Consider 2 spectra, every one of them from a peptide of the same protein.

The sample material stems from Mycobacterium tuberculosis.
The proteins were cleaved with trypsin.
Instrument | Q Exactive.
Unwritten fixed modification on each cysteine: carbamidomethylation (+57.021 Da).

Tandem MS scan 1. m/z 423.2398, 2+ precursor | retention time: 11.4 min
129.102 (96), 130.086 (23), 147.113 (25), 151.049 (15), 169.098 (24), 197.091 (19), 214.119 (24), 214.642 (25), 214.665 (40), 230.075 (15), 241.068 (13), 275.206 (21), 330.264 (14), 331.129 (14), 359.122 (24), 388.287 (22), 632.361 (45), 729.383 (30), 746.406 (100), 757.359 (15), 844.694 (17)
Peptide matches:
1. VNDELKK - 99%
Peak annotations: y1-H2O = 129.102 | y1-NH3 = 130.086 | y1 = 147.113 | b2-NH3 = 197.091 | b2 = 214.119 | internal ND = 230.075 | y2 = 275.206 | internal NDE = 359.122 | y3 = 388.287 | y5 = 632.361 | y6-NH3 = 729.383 | y6 = 746.406

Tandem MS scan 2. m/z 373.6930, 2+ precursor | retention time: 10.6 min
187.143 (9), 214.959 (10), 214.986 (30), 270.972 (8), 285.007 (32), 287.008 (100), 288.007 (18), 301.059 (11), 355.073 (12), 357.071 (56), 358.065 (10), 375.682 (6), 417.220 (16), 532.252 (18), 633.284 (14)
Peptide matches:
1. LTDGQGR - 99%
Peak annotations: a2 = 187.143 | y4 = 417.220 | y5 = 532.252 | y6 = 633.284

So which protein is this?
ATP-dependent Clp protease ATP-binding subunit ClpC1 (clpC1, P9WPC9).

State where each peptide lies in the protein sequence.
LTDGQGR (647-653), VNDELKK (697-703).

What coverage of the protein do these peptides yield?
Together they cover 14 out of 848 residues (2%).